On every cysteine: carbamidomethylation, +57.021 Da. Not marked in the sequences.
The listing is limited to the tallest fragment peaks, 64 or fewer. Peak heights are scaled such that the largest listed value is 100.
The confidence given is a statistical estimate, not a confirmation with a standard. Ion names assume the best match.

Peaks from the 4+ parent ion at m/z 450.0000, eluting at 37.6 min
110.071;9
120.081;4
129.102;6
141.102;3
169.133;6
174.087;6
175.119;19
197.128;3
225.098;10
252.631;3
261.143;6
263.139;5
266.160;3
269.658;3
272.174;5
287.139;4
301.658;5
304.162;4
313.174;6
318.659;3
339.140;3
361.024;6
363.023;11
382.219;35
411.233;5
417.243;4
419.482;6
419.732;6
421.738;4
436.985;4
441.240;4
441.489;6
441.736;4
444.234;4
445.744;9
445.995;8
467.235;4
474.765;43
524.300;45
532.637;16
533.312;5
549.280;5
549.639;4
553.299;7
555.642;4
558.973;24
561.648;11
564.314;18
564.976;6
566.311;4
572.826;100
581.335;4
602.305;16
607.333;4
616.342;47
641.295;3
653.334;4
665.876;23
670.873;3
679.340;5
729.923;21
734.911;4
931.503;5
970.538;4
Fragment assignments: y9++ at 572.826 | y10++ at 616.342 | y8++ at 524.300 | y7++ at 474.765 | y9+++ at 382.219 | y11++ at 665.876 | y12++ at 729.923 | y1+ at 175.119 | y4+ at 564.314 | y13+++ at 532.637 | y14+++ at 561.648 | SH internal at 225.098 | imm. H at 110.071 | prec-NH3++++ at 445.744 | prec-NH3++++ iso1 at 445.995 | PV-CO internal at 169.133 | a2+ at 174.087 | y10+++ at 411.233 | b5-NH3+ at 549.280 | y5+ at 679.340 | y7-NH3+ at 931.503 | y2+ at 304.162 | b4+ at 467.235 | y3+ at 417.243 | y10-H2O++ at 607.333 | b6+ at 653.334 | imm. F at 120.081 | HK internal at 266.160 | b6-NH3++ at 318.659 | b3+ at 339.140 | PV internal at 197.128
ID: NSHKVSPVLRDFLER (very strong)
Chemical formula: C79H129N25O23
Theoretical neutral mass: 1795.9693 Da
Mass error: +0.9 ppm
Explained intensity: 72%
Bonds covered: 13 of 14
Protein: Serine/threonine-protein kinase PAK 6 (PAK6, Q9NQU5)
Location: 623-637
Observed mass: 1795.971 Da
Residues the ladder does not order: L9-R10

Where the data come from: Sample origin: Homo sapiens. Protease for the digest: trypsin. Fragmentation: HCD.